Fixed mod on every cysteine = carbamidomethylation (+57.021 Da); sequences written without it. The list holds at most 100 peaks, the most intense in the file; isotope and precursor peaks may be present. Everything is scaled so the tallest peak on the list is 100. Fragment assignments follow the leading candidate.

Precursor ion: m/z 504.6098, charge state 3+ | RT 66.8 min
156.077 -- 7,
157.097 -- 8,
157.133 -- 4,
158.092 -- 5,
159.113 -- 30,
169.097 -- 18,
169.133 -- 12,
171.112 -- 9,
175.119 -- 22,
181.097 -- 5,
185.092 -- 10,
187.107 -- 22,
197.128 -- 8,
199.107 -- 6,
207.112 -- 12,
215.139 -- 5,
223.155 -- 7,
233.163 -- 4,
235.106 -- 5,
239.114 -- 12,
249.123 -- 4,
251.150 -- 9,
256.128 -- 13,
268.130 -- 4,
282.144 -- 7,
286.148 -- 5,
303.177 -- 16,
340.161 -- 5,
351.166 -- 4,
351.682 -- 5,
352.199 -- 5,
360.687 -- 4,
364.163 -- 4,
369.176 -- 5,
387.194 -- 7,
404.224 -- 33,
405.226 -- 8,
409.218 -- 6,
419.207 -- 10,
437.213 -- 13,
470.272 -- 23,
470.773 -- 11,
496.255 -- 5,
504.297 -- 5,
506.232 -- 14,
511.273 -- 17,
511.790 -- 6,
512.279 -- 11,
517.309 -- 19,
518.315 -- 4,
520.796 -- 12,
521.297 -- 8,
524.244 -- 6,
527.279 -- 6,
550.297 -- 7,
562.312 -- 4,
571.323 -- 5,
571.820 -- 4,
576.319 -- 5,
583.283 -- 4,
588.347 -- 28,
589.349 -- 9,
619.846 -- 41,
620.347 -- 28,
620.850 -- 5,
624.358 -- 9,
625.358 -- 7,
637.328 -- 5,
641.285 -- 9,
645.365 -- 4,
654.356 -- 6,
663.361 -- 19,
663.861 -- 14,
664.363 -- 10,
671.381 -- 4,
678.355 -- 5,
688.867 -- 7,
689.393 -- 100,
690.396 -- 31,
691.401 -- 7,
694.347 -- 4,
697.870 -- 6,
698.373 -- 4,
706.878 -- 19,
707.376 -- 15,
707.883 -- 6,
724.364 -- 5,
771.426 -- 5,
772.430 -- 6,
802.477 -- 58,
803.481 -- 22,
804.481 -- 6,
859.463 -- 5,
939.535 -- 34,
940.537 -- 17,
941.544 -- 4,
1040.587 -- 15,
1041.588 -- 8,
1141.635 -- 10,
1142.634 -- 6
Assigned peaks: 157.097 (SP-CO internal), 158.092 (y1-NH3), 159.113 (a2), 169.097 (b2-H2O), 171.112 (PT-CO internal), 175.119 (y1), 181.097 (PT-H2O internal), 185.092 (SP internal), 187.107 (b2), 197.128 (IT-H2O internal), 199.107 (PT internal), 215.139 (IT internal), 223.155 (HI-CO internal), 239.114 (TH internal), 251.150 (HI internal), 256.128 (b3-H2O), 286.148 (y3-NH3), 303.177 (y3), 340.161 (TTH internal), 352.199 (THI internal), 387.194 (y4-NH3), 404.224 (y4), 405.226 (y4 13C), 437.213 (PTTH internal), 470.272 (y9(2+)), 470.773 (y9(2+) 13C), 511.790 (y10-H2O(2+)), 517.309 (y5), 518.315 (y5 13C), 520.796 (y10(2+)), 521.297 (y10(2+) 13C), 550.297 (PTTHI internal), 562.312 (y11-H2O(2+)), 571.323 (y11(2+)), 571.820 (y11(2+) 13C), 588.347 (y6), 589.349 (y6 13C), 619.846 (y12(2+)), 620.347 (y12(2+) 13C), 620.850 (y12(2+) 13C2), 654.356 (y13-H2O(2+)), 663.361 (y13(2+)), 663.861 (y13(2+) 13C), 664.363 (y13(2+) 13C2), 671.381 (y7-H2O), 689.393 (y7), 690.396 (y7 13C), 691.401 (y7 13C2), 697.870 (y14-H2O(2+)), 698.373 (y14-H2O(2+) 13C), 706.878 (y14(2+)), 707.376 (y14(2+) 13C), 707.883 (y14(2+) 13C2), 802.477 (y8), 803.481 (y8 13C), 804.481 (y8 13C2), 939.535 (y9), 940.537 (y9 13C), 941.544 (y9 13C2), 1040.587 (y10), 1041.588 (y10 13C), 1141.635 (y11), 1142.634 (y11 13C)
ID: VSSPTTHITALTGAR
ID confidence: 0.99
Mods: none
Precursor mass error: -1.8 ppm
Explained intensity: 79%
Cleavages seen: 13 of 14
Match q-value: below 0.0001
Protein match: Uncharacterized protein (SPO1221, Q5LU37)
Location: 73-87
Taxon: Ruegeria pomeroyi
Precursor neutral mass: 1510.808 Da
Stretches of unproven order: G13-A14

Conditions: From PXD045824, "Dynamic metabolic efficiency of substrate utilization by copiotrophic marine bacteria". Organisms in this study: Alteromonas macleodii and Ruegeria pomeroyi DSS-3. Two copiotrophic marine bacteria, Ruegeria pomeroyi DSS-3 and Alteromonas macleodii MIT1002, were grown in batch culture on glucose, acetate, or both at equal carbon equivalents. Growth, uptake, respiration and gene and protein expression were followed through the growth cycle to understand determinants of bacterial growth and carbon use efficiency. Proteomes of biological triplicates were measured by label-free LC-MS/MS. The sample: strain: DSS-3; material: cells; medium: acetate. The proteins had been digested by trypsin. Source instrument: Orbitrap Fusion.